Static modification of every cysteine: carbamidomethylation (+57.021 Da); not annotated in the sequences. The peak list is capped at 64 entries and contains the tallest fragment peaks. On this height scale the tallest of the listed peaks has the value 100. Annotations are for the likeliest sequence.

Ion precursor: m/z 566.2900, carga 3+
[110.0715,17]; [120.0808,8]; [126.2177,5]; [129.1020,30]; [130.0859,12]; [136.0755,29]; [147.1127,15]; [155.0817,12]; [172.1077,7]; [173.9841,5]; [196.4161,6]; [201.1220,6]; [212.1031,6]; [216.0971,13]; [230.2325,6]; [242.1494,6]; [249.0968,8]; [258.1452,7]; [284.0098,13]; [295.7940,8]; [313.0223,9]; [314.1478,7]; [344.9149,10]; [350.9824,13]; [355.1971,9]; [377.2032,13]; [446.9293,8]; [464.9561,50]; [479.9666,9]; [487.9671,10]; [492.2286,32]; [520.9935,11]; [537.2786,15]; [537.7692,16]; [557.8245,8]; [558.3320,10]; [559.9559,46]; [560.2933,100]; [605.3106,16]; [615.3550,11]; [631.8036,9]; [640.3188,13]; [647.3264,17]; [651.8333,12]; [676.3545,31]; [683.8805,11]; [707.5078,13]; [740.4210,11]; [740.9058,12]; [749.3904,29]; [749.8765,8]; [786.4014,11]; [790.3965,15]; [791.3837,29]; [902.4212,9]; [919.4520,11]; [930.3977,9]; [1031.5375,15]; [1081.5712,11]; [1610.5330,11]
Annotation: 147.11 is y(1) +K | 377.20 is y(3) +TE | 492.23 is y(4) +D | 605.31 is y(5) +I | 676.35 is y(6) +A | 791.38 is y(7) +N[Deamidated] | 919.45 is y(8) +Q | 749.39 is y(13)^2+ | 129.10 is y(1)-H2O | 130.09 is y(1)-NH3 | 258.15 is y(2)-H2O | 902.42 is y(8)-NH3 | 640.32 is y(11)-H2O^2+ | 647.33 is b(6)-H2O | 537.77 is b(10)-H2O^2+ | 651.83 is b(12)-H2O^2+ | 172.11 is a(2) | 560.29 is prec-H2O^3+ | 201.12 is int. SI | 242.15 is int. IQ | 110.07 is H immonium
Candidates:
- QASIQHIQN[Deamidated]AIDTEK, toss-up
- QASIQHIQ[Deamidated]NAIDTEK, long shot
- QASIQHIQNAIDTEK as its M+1 isotope, long shot
- Q[Deamidated]ASIQHIQNAIDTEK, long shot
Protein match: ATP synthase peripheral stalk subunit b, mitochondrial (ATP5PB, P24539); Protein positions: 140-154; Taxon: Homo sapiens; Measured neutral mass: 1695.848 Da

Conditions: The sample comes from Homo sapiens. Protease: trypsin. Peptide fragmentation: HCD.